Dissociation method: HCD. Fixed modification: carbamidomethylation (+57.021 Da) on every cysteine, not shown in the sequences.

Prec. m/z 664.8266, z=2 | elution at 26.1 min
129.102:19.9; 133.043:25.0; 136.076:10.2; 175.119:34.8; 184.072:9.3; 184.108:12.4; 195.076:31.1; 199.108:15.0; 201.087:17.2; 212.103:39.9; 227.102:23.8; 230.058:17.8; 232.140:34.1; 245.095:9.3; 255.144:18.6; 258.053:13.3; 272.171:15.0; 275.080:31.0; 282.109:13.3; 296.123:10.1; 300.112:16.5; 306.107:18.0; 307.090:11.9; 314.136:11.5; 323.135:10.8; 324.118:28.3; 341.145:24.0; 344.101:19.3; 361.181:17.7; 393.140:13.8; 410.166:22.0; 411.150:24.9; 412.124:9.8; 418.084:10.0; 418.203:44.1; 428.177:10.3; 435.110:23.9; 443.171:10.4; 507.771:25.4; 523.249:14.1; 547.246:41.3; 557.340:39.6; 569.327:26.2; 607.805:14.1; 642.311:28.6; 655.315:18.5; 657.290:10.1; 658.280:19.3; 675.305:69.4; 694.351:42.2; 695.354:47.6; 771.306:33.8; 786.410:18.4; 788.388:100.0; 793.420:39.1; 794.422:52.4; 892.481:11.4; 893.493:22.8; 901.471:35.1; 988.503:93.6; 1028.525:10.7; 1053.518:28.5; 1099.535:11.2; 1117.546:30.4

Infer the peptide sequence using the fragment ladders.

Neutral mass 1327.639 Da (precursor m/z 664.8266, 2+).

With water plus a proton (19.018) as the starting point, the y ladder from the C-terminus reads:
y1 175.119: +156.101 = R
y2 232.140: +57.021 = G
y3 361.181: +129.041 = E
y4 418.203: +57.022 = G
y5 547.246: +129.043 = E
y6 675.305: +128.059 = Q
y7 788.388: +113.083 = L/I
y8 901.471: +113.083 = L/I
y9 988.503: +87.032 = S
y10 1117.546: +129.043 = E
What is left from the last y ion to MH+: 211.10 = a gap that may be N + P (this step gives no order)

Reading the b ions from the N-terminus, with a proton (1.007) as the start:
b2 212.103: +211.096 = a gap that may be N + P (this step gives no order)
b3 341.145: +129.042 = E
b4 428.177: +87.032 = S

Together the steps give [211.096 Da]ESLLQEGEGR, with each open stretch written as its mass. L is written for L/I.

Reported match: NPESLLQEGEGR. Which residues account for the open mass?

211.096 Da is NP, whose residues add up to 211.096.
Calculated mass 1327.637 Da; observed 1327.639 Da.

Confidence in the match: high, 99%
Peaks accounted for: 175.119 y1, 184.108 a2, 195.076 b2-NH3, 199.108 PE-CO internal, 212.103 b2, 227.102 PE internal, 232.140 y2, 296.123 PES-H2O internal, 314.136 PES internal, 323.135 b3-H2O, 324.118 b3-NH3, 341.145 b3, 361.181 y3, 410.166 b4-H2O, 411.150 b4-NH3, 418.203 y4, 428.177 b4, 523.249 b5-H2O, 547.246 y5, 607.805 y11^2, 657.290 y6-H2O, 658.280 y6-NH3, 675.305 y6, 788.388 y7, 901.471 y8, 988.503 y9, 1099.535 y10-H2O, 1117.546 y10
Probably co-isolated: CNCVVGYIGER, 2+, precursor 663.80. Ions: 275.080 b2, 435.110 b3, 694.351 y6, 793.420 y7, 892.481 y8